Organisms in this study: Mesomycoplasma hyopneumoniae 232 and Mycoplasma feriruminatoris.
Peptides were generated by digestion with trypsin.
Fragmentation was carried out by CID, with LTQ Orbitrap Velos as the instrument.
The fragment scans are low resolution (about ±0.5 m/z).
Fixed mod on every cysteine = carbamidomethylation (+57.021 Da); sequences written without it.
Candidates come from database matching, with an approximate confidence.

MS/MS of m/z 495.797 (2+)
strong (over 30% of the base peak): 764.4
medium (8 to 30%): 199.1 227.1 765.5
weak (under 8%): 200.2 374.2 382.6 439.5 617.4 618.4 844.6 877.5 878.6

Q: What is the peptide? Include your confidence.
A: IIFDLIEK
Probability: 99%

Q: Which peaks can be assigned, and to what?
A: 199.1 = a2; 227.1 = b2; 617.4 = y5; 618.4 = y5 isotope; 764.4 = y6; 765.5 = y6 isotope; 844.6 = b7; 877.5 = y7; 878.6 = y7 isotope

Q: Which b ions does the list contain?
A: b2 and b7.

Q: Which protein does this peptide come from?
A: Lipoprotein B (mhp390, Q600R4, Mesomycoplasma hyopneumoniae), residues 178 to 185.